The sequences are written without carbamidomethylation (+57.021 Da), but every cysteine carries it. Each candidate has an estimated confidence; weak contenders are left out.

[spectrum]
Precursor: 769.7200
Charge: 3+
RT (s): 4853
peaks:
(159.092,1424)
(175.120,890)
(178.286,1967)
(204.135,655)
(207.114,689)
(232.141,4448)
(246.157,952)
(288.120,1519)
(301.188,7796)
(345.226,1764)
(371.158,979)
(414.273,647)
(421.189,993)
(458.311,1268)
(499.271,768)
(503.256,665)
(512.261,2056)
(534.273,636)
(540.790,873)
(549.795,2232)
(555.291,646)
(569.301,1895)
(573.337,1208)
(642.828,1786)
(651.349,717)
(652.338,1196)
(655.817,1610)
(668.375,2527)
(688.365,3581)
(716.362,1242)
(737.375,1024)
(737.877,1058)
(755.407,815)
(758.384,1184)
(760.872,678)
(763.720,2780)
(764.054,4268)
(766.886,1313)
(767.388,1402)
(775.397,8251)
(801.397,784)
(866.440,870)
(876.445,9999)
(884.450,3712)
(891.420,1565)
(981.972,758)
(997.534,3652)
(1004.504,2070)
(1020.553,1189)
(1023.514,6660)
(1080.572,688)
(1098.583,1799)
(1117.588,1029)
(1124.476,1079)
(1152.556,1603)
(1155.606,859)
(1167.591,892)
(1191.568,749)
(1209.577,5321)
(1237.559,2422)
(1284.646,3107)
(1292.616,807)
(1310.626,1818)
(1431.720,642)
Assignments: 175.120 is y1 +R; 232.141 is y2 +G; 345.226 is y3 +L; 458.311 is y4 +L; 573.337 is y5 +D; 688.365 is y6 +D; 775.397 is y7 +S; 876.445 is y8 +T; 1023.514 is y9 +F; 512.261 is y9 2+; 1152.556 is y10 +E; 1209.577 is y11 +G; 1310.626 is y12 +T; 655.817 is y12 2+; 555.291 is b5; 668.375 is b6 +L; 755.407 is b7 +S; 884.450 is b8 +E; 997.534 is b9 +I; 1098.583 is b10 +T; 1155.606 is b11 +G; 1284.646 is b12 +E; 1431.720 is b13 +F; 503.256 is y9-H2O 2+; 1191.568 is y11-H2O; 1292.616 is y12-H2O; 651.349 is b6-NH3; 866.440 is b8-H2O; 1080.572 is b10-H2O; 763.720 is prec-H2O 3+; 764.054 is prec-NH3 3+; 288.120 is int TGE
Putative peptide: LAQQNLSEITGEFTSDDLLGR (almost certain, 99%)
Mods: none | Chemical formula: C98H159N27O37 | Precursor error: -0.4 ppm | Explained intensity: 64% | Backbone bonds with an ion: 16 of 20 | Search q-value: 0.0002 | Source protein: tRNA modification GTPase MnmE (mnmE, Q8XB41) | Location: 425-445

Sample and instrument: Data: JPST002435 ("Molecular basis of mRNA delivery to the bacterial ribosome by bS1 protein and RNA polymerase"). Source species: Escherichia coli. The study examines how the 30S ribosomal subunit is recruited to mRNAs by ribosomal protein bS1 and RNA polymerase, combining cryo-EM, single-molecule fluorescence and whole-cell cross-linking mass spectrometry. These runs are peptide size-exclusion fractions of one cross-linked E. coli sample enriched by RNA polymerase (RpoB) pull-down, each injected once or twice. Experimental condition: fraction: peptide SEC fraction 8. The digest was prepared with trypsin. The peptide ions were fragmented by HCD; the mass spectrometer was Orbitrap Fusion Lumos.